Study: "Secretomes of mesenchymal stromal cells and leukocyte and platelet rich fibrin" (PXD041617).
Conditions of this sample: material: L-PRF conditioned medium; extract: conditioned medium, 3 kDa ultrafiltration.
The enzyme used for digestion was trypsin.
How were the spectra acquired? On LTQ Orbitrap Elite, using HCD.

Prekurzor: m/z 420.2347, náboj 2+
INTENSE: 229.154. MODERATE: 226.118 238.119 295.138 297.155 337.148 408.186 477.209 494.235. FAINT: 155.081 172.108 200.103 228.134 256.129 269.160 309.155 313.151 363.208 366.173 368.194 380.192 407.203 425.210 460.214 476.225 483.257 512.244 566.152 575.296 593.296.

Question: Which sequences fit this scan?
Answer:
1. QAGPASVPL - 0.98

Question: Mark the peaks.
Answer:
229.154: y2
200.103: b2
425.210: b5
512.244: b6
337.148: b4-NH3
407.203: b5-H2O
408.186: b5-NH3
494.235: b6-H2O
593.296: b7-H2O
172.108: a2
155.081: internal GP
226.118: internal AGP
238.119: internal PAS-H2O
256.129: internal PAS
297.155: internal AGPA
313.151: internal GPAS

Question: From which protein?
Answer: Protein disulfide-isomerase A3 (PDIA3, P30101), residues 131 to 139.

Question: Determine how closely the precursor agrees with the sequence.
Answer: With a calculated m/z of 420.2347, the error comes to 0.0 ppm.

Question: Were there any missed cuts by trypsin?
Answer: No.